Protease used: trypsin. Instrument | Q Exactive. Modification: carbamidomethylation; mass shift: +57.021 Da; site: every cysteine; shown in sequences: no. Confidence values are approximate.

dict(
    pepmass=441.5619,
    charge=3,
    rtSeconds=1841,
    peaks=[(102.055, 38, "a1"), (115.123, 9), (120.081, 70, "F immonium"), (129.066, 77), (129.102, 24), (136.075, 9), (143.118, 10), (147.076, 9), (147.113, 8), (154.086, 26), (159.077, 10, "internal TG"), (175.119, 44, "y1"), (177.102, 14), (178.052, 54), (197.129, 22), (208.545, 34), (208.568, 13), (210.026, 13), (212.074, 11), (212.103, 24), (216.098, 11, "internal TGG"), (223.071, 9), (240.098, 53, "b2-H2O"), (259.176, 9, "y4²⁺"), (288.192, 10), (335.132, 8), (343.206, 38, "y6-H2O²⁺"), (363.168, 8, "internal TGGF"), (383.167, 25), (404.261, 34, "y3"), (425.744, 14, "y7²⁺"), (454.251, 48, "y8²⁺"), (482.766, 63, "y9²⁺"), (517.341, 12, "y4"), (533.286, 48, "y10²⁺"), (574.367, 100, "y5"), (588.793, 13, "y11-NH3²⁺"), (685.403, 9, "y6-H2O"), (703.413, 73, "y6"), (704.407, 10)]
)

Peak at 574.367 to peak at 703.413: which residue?
For a gap of 129.046, the match is glutamate (E), with residue mass 129.043.

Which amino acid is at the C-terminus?
R, that is, arginine.

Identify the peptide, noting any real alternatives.
EQTGGFEGLTKR
Posterior probability: 99%
Other possibilities: none in contention

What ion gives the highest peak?
That peak, m/z 574.367, is y5: the last 5 residues (GLTKR), charge 1+.